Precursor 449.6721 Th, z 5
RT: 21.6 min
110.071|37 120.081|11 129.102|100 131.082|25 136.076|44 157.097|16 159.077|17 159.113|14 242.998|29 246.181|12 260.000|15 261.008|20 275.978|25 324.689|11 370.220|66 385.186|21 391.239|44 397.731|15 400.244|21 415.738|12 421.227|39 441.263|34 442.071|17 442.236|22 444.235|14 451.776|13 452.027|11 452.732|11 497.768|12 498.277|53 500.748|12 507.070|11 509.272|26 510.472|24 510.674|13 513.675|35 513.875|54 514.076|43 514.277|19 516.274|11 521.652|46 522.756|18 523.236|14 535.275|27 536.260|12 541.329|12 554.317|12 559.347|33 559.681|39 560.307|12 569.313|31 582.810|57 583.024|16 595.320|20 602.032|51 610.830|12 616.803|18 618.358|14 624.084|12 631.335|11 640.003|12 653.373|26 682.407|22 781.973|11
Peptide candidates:
1) RGVGAGAIAKKKLAEAKYKER: 99%
Elemental formula: C99H174N32O27
Theoretical neutral mass: 2243.3226 Da
Precursor error: +0.7 ppm
Explained intensity: 33%
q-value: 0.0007
Taxon: Homo sapiens
Order not fixed by the main ion series: R1-G4, A9-K11, A14-E15, A16-K17, Y18-R21
Fragment annotation:
110.071|37[unassigned] 120.081|11[unassigned] 129.102|100[unassigned] 131.082|25[unassigned] 136.076|44[Imm-Y] 157.097|16[unassigned] 159.077|17[unassigned] 159.113|14[unassigned] 242.998|29[unassigned] 246.181|12[unassigned] 260.000|15[unassigned] 261.008|20[unassigned] 275.978|25[unassigned] 324.689|11[unassigned] 370.220|66[b4] 385.186|21[unassigned] 391.239|44[unassigned] 397.731|15[y6^2] 400.244|21[unassigned] 415.738|12[unassigned] 421.227|39[unassigned] 441.263|34[b5] 442.071|17[unassigned] 442.236|22[unassigned] 444.235|14[unassigned] 451.776|13[unassigned] 452.027|11[unassigned] 452.732|11[unassigned] 497.768|12[y8^2] 498.277|53[b6] 500.748|12[unassigned] 507.070|11[unassigned] 509.272|26[unassigned] 510.472|24[unassigned] 510.674|13[unassigned] 513.675|35[unassigned] 513.875|54[unassigned] 514.076|43[unassigned] 514.277|19[unassigned] 516.274|11[unassigned] 521.652|46[y13^3] 522.756|18[unassigned] 523.236|14[unassigned] 535.275|27[unassigned] 536.260|12[unassigned] 541.329|12[unassigned] 554.317|12[y9^2] 559.347|33[y14^3] 559.681|39[y14^3 isotope] 560.307|12[unassigned] 569.313|31[b7] 582.810|57[unassigned] 583.024|16[y15^3] 595.320|20[y4] 602.032|51[y16^3] 610.830|12[unassigned] 616.803|18[unassigned] 618.358|14[y10^2] 624.084|12[unassigned] 631.335|11[unassigned] 640.003|12[unassigned] 653.373|26[unassigned] 682.407|22[b8] 781.973|11[y13^2]

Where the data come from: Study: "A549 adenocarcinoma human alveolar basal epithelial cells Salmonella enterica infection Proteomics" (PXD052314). The study covers Escherichia coli and Homo sapiens. A549 cells infected with Salmonella enterica; MAPP proteasome-peptide isolation, proteasome pull-down and whole-cell extract; trypsin digestion for shotgun; label-free LC-MS/MS on Orbitrap Exploris 480. Conditions of this sample: strain: A549; material: cells. Protease digestion: not performed. Fragment spectra were generated by HCD and measured on Orbitrap Exploris 480.